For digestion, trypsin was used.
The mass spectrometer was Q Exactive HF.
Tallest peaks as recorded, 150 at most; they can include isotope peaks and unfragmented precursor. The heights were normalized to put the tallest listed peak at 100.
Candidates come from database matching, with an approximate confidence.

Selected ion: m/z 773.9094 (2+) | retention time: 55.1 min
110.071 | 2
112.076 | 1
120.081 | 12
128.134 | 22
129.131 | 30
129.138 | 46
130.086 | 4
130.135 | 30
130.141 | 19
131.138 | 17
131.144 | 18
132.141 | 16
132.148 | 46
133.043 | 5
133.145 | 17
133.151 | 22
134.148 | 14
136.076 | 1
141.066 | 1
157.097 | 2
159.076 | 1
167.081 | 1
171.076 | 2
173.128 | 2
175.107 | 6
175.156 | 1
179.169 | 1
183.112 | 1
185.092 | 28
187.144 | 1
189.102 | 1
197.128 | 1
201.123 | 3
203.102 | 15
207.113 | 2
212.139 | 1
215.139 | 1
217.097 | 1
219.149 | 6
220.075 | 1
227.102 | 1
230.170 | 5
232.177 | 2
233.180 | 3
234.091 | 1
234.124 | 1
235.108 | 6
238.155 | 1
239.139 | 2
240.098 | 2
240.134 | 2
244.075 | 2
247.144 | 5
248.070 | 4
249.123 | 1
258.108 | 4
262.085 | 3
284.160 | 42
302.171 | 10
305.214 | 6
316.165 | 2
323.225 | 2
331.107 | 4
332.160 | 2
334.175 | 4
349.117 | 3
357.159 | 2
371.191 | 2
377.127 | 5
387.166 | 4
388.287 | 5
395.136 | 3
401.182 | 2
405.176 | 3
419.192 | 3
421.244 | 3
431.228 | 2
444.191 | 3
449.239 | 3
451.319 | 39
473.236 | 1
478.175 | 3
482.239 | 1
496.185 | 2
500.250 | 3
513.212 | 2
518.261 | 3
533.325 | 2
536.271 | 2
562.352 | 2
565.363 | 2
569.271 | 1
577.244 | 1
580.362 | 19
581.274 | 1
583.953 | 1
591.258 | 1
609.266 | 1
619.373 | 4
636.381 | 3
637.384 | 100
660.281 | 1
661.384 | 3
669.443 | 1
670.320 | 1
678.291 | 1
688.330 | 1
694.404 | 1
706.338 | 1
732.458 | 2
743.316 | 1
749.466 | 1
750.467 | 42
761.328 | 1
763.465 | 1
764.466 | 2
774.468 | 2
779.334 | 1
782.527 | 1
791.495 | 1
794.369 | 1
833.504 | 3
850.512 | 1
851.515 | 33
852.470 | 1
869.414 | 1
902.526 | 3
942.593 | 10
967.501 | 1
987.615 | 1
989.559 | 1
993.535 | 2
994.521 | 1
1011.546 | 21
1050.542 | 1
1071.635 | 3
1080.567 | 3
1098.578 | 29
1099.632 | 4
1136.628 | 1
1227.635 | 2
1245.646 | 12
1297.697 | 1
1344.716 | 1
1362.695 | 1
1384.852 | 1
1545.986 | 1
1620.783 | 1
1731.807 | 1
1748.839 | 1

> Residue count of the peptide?
The peptide has 11 residues.

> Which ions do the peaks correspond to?
451.32 (y1+ +K(tmtpro)), 580.36 (y2+ +E), 637.38 (y3+ +G), 750.47 (y4+ +L), 851.52 (y5+ +T), 1011.55 (y6+ +C(cam)), 1098.58 (y7+ +S), 1245.65 (y8+ +F), 1344.72 (y9+ +V), 203.10 (b2+ +TT), 302.17 (b3+ +V), 449.24 (b4+ +F), 536.27 (b5+ +S), 562.35 (y2-H2O+), 619.37 (y3-H2O+), 732.46 (y4-H2O+), 833.50 (y5-H2O+), 993.54 (y6-H2O+), 994.52 (y6-NH3+), 1080.57 (y7-H2O+), 1227.64 (y8-H2O+), 185.09 (b2-H2O+), 284.16 (b3-H2O+), 431.23 (b4-H2O+), 518.26 (b5-H2O+), 678.29 (b6-H2O+), 779.33 (b7-H2O+), 175.11 (a2+), 421.24 (a4+), 173.13 (internal-TV-CO), 183.11 (internal-TV-H2O), 187.14 (internal-TL-CO), 197.13 (internal-TL-H2O), 201.12 (internal-TV), 207.11 (internal-FS-CO), 215.14 (internal-TL), 217.10 (internal-FS-H2O), 219.15 (internal-VF-CO), 220.08 (internal-SC(cam)-CO), 234.09 (internal-C(cam)T-CO), 235.11 (internal-FS), 244.08 (internal-C(cam)T-H2O), 247.14 (internal-VF), 248.07 (internal-SC(cam)), 262.09 (internal-C(cam)T), 316.17 (internal-VFS-H2O), 331.11 (internal-SC(cam)T-H2O), 334.18 (internal-VFS), 349.12 (internal-SC(cam)T), 377.13 (internal-FSC(cam)-H2O), 395.14 (internal-FSC(cam)), 496.19 (internal-FSC(cam)T), 120.08 (immonium F), 133.04 (immonium C(cam)), 305.21 (cleaved tag), 128.13 (reporter ion), 129.13 (reporter ion), 129.14 (reporter ion), 130.14 (reporter ion), 130.14 (reporter ion), 131.14 (reporter ion), 131.14 (reporter ion), 132.14 (reporter ion), 132.15 (reporter ion), 133.15 (reporter ion), 133.15 (reporter ion), 134.15 (reporter ion)

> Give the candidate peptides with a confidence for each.
TTVFSC(cam)TLGEK(tmtpro)
Assignment confidence: high
Other possibilities: nothing close